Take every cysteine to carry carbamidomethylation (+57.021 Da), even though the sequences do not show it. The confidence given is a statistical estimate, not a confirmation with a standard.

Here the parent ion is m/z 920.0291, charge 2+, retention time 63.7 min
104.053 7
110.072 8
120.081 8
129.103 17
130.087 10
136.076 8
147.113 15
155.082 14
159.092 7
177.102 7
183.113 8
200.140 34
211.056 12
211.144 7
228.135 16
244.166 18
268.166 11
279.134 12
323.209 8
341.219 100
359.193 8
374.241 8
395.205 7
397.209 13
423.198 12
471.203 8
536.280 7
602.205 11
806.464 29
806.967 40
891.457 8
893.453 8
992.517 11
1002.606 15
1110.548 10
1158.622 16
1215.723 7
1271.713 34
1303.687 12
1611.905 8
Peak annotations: 110.072 (imm(H)) | 129.103 (y1-H2O) | 130.087 (y1-NH3) | 147.113 (y1) | 155.082 (internal PG) | 200.140 (a2) | 211.144 (internal IP) | 228.135 (b2) | 244.166 (y2) | 268.166 (internal IPG) | 323.209 (y3-H2O) | 341.219 (y3) | 397.209 (internal PGIE) | 806.464 (y15(2+)) | 806.967 (y15(2+) 13C) | 891.457 (b9-NH3) | 1002.606 (y9) | 1215.723 (y11)
Assignment: NIPGIENVANLHLLPPK - strong, 90%
Modified residues: none | Chemical formula: C84H139N23O23 | Explained intensity: 62% | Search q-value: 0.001 | From protein: Uncharacterized protein LOC116302625 (LOC116302625, A0A6P8IM05) | Location: 213-229 | Neutral mass: 1838.044 Da | Order not fixed by the main ion series: N1-I2, P3-E6, N7-V8, A9-L14

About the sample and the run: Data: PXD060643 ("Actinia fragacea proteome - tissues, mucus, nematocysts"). The origin of the sample is Actinia fragacea. Sample details: extract: SDT buffer protein extract, trypsin digest. Protease for the digest: trypsin. Instrument: Q Exactive HF (fragmentation by HCD).